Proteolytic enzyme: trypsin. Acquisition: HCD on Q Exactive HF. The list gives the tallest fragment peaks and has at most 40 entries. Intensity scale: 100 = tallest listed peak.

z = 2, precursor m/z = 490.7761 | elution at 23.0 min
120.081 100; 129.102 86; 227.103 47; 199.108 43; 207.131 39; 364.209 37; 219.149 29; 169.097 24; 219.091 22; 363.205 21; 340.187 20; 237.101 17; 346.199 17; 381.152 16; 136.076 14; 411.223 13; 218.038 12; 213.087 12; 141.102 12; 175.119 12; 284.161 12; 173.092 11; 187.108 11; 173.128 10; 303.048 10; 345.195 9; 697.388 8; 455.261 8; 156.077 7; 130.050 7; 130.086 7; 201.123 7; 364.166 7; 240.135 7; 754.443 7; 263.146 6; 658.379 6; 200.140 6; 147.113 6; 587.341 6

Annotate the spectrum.
y2-H2O 169.097; y2 187.108; a2 199.108; b2 227.103; int APA 240.135; y3 284.161; b3 340.187; b4 411.223; b7 697.388; y8 754.443

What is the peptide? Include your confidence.
PELAKSAPAP, 0.99

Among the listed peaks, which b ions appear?
b2, b3, b4 and b7.

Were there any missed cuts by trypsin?
Missed cleavage count: 1; located after K5.